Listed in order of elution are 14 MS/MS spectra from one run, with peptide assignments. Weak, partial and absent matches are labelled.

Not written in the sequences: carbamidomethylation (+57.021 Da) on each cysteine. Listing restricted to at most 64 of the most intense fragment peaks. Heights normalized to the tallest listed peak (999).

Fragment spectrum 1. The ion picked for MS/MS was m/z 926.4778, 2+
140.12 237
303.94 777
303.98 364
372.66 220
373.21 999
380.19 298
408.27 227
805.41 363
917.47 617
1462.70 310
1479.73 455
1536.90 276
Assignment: EIHQEKAEKEEKPEK
Reliability: 0.60
Lower-ranked matches: something unlisted, 0.40
Peak labels: y3 at 373.21 | b3 at 380.19 | y13++ at 805.41 | precursor-H2O++ at 917.47 | b12-NH3 at 1462.70 | b12 at 1479.73

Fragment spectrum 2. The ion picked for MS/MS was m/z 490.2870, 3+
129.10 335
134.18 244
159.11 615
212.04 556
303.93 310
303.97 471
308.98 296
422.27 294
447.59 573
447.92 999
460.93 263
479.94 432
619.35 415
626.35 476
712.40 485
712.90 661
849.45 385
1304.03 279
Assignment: no peptide assigned

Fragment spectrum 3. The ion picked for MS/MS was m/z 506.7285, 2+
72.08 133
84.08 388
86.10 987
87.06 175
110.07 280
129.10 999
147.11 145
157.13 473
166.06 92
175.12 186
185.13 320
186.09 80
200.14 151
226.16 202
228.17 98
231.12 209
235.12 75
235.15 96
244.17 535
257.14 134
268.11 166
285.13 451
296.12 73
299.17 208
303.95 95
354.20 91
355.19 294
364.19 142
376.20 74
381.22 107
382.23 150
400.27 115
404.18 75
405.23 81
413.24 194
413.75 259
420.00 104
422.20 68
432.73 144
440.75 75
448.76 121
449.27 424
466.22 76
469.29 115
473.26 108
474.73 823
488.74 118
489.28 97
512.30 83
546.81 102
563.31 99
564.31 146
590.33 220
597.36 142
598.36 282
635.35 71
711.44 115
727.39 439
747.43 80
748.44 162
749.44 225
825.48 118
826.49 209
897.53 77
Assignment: unknown

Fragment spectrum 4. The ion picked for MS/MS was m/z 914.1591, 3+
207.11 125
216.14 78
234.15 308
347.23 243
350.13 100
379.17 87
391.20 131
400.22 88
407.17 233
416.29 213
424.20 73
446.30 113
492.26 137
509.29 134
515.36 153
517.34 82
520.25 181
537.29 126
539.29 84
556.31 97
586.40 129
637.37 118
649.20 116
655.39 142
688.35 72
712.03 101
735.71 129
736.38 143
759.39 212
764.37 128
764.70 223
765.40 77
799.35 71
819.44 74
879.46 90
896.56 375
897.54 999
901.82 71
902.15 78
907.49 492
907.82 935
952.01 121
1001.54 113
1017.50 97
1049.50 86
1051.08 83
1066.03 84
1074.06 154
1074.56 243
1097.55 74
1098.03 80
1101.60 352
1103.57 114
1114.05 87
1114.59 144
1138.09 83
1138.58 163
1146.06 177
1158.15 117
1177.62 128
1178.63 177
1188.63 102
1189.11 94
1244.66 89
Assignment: none found

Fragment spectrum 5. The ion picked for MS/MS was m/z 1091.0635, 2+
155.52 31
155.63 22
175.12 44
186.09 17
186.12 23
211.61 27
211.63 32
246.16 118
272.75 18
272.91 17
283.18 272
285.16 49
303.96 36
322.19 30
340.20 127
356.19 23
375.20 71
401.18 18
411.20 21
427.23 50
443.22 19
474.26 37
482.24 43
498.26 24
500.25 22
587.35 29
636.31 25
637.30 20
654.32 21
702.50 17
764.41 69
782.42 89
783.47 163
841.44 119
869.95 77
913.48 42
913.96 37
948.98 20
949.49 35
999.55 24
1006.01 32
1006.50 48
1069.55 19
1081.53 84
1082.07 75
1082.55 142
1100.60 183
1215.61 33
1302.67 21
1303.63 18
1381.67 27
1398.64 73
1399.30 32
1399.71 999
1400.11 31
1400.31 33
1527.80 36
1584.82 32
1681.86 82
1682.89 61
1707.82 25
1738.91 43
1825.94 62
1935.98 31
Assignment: no peptide assigned

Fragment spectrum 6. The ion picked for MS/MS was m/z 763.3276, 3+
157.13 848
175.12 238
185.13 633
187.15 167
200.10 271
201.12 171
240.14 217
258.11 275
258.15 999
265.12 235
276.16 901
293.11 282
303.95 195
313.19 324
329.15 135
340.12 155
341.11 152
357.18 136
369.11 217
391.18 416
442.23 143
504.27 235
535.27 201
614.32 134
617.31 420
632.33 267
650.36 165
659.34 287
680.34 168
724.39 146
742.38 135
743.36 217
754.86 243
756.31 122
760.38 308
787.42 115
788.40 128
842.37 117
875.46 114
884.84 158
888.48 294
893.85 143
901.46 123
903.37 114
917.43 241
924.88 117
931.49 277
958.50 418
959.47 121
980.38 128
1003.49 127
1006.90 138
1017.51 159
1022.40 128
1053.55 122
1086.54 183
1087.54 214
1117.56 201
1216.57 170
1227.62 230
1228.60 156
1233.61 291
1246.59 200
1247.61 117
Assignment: none found

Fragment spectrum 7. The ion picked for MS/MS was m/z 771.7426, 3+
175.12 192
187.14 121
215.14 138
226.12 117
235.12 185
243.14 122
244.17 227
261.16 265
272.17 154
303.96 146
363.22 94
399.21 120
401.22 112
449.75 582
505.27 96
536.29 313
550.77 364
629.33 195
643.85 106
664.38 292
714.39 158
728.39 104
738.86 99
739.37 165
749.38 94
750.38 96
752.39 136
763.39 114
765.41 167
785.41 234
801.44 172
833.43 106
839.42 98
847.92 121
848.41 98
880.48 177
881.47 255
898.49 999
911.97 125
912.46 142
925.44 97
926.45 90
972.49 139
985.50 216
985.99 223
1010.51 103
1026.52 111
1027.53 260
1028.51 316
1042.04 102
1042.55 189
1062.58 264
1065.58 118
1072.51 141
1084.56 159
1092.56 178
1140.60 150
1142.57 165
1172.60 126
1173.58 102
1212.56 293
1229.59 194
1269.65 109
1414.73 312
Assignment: ETSELPKQIFISFSSKNTTR
Reliability: 0.30
Lower-ranked matches: something unlisted, 0.70
Peak labels: y1 at 175.12 | b9-NH3++ at 505.27 | b11++ at 643.85 | b13-NH3++ at 752.39 | b7 at 785.41 | b15-NH3++ at 839.42 | b15++ at 847.92 | b16++ at 911.97 | y9-NH3 at 1010.51 | y9 at 1027.53 | y18++ at 1042.04 | y18++ M+1 at 1042.55 | y10 at 1140.60 | y11-H2O at 1269.65

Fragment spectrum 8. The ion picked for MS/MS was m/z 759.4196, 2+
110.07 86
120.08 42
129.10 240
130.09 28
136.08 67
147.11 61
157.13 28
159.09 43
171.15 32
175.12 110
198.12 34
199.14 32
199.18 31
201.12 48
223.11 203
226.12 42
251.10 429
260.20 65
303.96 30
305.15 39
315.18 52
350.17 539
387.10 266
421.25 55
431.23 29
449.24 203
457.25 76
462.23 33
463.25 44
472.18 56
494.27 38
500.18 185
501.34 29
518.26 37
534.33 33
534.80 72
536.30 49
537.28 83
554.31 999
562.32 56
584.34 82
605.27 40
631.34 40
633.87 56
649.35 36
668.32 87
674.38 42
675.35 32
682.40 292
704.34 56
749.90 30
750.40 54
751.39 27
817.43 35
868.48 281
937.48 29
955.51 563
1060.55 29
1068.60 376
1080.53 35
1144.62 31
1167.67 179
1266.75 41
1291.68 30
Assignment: no peptide assigned
Some peaks fit a peptide that may have been co-isolated: SYVVLSWKPPGQR/2 at m/z 758.92, with y1 at 175.12 | b2 at 251.10 | b3 at 350.17 | b4 at 449.24 | y4 at 457.25 | y5 at 554.31 | b5 at 562.32 | b6 at 649.35 | y6 at 682.40 | y7 at 868.48 | y8 at 955.51 | y9 at 1068.60 | y10 at 1167.67

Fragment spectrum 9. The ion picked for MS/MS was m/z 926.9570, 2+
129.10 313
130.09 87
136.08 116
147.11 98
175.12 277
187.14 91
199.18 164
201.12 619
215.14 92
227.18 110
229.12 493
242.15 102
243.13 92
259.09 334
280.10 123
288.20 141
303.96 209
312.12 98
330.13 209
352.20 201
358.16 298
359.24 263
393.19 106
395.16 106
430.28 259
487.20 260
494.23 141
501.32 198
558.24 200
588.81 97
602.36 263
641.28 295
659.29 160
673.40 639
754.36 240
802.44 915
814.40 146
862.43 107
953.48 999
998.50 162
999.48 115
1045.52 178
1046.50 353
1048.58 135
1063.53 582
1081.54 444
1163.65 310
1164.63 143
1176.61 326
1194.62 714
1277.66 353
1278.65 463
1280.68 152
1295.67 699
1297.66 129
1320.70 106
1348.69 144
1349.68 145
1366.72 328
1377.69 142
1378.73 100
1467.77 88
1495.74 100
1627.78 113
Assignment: DLEM[Oxidation]AVKESLM[Oxidation]SVPGSK
Reliability: 0.30
Lower-ranked matches: ESTRKAYSTVATNCHK, 0.05; something unlisted, 0.65
More than one sequence is compatible with the scan.
Peak labels, taking the likeliest candidate: y1-H2O at 129.10 | y1-NH3 at 130.09 | y1 at 147.11 | a2 at 201.12 | b2 at 229.12 | b3 at 358.16 | y12 at 1277.66 | y13 at 1348.69 | y13 M+1 at 1349.68 | y14 at 1495.74

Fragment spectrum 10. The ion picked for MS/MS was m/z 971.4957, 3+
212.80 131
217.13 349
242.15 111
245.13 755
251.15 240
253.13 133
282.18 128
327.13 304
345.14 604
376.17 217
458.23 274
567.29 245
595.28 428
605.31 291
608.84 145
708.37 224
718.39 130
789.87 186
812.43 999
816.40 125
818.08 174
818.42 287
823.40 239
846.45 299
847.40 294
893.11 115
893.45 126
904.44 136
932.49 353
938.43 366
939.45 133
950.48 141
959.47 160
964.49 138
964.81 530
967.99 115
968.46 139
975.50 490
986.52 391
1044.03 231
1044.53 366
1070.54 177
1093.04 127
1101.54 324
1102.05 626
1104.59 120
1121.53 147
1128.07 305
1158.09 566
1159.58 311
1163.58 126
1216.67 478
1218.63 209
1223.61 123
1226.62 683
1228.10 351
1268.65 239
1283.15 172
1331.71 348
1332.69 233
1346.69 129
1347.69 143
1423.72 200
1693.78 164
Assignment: no reliable match
Some peaks fit a peptide that may have been co-isolated: DTQLHLDDALRGQDDLKEQLAMVER/3 at m/z 970.49, with b3 at 345.14 | b4 at 458.23 | b5 at 595.28 | y5 at 605.31 | b6 at 708.37 | y7 at 846.45 | b8 at 938.43 | y8 at 975.50 | y10 at 1216.67 | b15 at 1693.78

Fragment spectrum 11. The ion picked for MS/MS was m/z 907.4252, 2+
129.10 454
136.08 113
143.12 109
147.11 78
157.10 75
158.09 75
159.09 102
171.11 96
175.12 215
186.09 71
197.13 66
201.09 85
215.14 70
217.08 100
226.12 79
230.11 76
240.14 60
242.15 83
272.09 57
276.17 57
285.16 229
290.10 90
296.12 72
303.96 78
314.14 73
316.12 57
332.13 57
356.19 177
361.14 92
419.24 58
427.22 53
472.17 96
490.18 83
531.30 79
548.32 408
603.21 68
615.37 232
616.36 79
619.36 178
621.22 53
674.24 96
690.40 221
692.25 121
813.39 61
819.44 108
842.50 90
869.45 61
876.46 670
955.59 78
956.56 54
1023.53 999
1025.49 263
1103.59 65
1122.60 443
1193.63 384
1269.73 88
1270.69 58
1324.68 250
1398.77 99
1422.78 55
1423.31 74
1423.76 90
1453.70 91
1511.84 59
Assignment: SSDAEMAVFGEAAPYLR
Reliability: 0.99
PTMs: none; Matched intensity: 61%
Peak labels: immonium Y at 136.08 | internal AV-CO at 143.12 | y1-NH3 at 158.09 | internal AV at 171.11 | y1 at 175.12 | internal AE at 201.09 | internal AAP at 240.14 | b3-H2O at 272.09 | b3 at 290.10 | internal DAE at 316.12 | internal AEM at 332.13 | b4 at 361.14 | b5-H2O at 472.17 | b5 at 490.18 | y4-NH3 at 531.30 | y4 at 548.32 | b6-H2O at 603.21 | y5 at 619.36 | b6 at 621.22 | b7-H2O at 674.24 | y6 at 690.40 | b7 at 692.25 | y7 at 819.44 | y8 at 876.46 | y9 at 1023.53 | y10 at 1122.60 | y11 at 1193.63 | y12 at 1324.68 | y13 at 1453.70

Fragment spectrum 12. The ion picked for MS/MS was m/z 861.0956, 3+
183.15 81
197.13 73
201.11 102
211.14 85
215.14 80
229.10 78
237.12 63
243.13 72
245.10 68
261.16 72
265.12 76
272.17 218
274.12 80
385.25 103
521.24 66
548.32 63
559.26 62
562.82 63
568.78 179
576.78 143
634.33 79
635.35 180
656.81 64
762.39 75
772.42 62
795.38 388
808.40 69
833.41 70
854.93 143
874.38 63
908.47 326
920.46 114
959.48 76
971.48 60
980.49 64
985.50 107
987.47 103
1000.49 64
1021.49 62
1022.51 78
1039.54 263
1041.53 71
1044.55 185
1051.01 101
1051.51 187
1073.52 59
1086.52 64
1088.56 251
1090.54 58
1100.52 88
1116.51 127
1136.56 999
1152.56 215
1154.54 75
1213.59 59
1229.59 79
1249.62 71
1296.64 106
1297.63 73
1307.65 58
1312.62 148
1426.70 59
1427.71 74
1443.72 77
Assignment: no reliable match

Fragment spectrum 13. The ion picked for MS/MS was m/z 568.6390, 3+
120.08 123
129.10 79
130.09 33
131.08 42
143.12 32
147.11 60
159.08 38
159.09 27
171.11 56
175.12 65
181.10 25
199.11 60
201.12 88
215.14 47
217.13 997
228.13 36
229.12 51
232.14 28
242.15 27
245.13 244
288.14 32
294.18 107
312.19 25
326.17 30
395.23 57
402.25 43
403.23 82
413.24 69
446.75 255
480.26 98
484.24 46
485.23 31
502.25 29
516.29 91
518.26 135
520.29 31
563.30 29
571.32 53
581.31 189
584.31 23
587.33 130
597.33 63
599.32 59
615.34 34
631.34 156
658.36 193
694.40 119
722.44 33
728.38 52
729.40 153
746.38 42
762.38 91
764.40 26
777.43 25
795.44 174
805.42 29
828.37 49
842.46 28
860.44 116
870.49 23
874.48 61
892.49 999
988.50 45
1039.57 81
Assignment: none found

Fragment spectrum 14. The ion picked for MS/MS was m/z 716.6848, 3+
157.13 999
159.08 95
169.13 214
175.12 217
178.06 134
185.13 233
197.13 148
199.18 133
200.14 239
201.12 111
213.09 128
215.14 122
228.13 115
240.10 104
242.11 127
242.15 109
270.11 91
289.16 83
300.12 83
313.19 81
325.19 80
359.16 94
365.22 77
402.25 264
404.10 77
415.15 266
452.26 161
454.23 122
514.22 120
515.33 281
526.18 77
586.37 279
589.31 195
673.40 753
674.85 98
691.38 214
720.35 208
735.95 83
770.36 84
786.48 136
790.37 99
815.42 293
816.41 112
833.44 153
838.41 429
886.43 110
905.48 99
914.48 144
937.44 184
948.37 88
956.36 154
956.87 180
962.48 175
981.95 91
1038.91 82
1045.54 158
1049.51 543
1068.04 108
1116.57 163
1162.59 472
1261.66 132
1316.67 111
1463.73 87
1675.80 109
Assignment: unassigned

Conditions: The sample originates from Mus musculus. Peptides were generated by digestion with trypsin. Fragmentation was carried out by HCD, with Q Exactive HF as the instrument.